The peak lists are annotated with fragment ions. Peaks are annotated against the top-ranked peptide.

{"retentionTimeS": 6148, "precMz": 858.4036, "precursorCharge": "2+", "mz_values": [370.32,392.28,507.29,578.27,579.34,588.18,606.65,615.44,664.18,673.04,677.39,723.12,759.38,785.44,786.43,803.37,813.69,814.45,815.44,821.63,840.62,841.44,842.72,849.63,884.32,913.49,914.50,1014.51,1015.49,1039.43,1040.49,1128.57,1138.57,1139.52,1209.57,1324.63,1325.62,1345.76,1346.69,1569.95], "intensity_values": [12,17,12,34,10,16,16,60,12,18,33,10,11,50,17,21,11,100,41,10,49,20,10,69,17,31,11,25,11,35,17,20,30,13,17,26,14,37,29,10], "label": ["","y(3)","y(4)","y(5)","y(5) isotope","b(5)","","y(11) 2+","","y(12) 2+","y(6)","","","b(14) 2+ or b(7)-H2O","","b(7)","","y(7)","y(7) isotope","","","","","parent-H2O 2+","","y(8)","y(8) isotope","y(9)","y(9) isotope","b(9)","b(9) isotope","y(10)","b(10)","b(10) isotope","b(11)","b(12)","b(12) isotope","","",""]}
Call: [Gln->pyro-Glu]-QFLDTNTVHVADNMK
Est. probability: 0.99
PTMs: cyclisation to pyroglutamate on the N-terminus
Formula: C74H114N20O25S
Theoretical neutral mass: 1714.7985 Da
Precursor mass error: -3.4 ppm
Intensity explained: 73%
Protein match: Small ribosomal subunit protein mS40 (A0A8W8KU82)
Position in protein: 137-151
Species: Magallana gigas

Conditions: The sample was obtained from Magallana gigas. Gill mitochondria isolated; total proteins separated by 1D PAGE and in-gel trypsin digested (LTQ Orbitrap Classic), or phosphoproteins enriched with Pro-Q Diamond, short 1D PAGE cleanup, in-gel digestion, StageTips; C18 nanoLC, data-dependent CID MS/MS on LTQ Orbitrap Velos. Sample details: material: gill mitochondria; extract: phosphoprotein-enriched mitochondrial proteins. Digest: trypsin. Fragmentation = CID. Fragments were measured at unit resolution, so match them within 0.5 m/z.